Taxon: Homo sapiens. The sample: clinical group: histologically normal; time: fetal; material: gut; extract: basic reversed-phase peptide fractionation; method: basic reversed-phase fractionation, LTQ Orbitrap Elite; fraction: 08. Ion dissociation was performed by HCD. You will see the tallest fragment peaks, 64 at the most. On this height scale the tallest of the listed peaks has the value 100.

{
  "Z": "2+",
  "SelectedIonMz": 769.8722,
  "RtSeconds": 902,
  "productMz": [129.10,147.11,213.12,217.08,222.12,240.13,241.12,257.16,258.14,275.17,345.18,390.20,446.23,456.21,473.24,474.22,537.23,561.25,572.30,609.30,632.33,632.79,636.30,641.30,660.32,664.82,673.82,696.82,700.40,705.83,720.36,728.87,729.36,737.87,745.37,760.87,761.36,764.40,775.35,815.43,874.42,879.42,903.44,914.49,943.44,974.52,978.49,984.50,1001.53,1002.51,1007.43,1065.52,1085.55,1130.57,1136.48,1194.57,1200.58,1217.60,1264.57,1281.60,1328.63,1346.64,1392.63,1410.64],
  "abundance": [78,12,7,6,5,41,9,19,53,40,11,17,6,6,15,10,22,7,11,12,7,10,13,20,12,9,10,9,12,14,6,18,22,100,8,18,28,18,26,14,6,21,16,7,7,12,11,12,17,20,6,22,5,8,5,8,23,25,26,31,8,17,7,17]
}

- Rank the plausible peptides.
  KESESVDKVM[Oxidation]DQK
Estimated confidence: 99%

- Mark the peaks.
  y1-H2O 129.10; y1 147.11; int ES 217.08; b2-H2O 240.13; b2-NH3 241.12; y2-H2O 257.16; b2 258.14; y2 275.17; b3 345.18; y3 390.20; a4 446.23; b4-H2O 456.21; y4-CH4SO 473.24; b4 474.22; y4 537.23; b5 561.25; y5-CH4SO 572.30; y11-CH4SO²⁺ 609.30; b11²⁺ 632.79; y5 636.30; y11²⁺ 641.30; b6 660.32; y12-CH4SO²⁺ 673.82; b12²⁺ 696.82; y6-CH4SO 700.40; y12²⁺ 705.83; precursor-CH4SO²⁺ 737.87; precursor-H2O²⁺ 760.87; precursor-NH3²⁺ 761.36; y6 764.40; b7 775.35; y7-CH4SO 815.43; y7 879.42; b8 903.44; y8-CH4SO 914.49; a9 974.52; y8 978.49; b9-H2O 984.50; y9-CH4SO 1001.53; b9 1002.51; y9 1065.52; b10-CH4SO 1085.55; y10-CH4SO 1130.57; y10 1194.57; b11-CH4SO 1200.58; y11-CH4SO 1217.60; b11 1264.57; y11 1281.60; b12-CH4SO 1328.63; y12-CH4SO 1346.64; b12 1392.63; y12 1410.64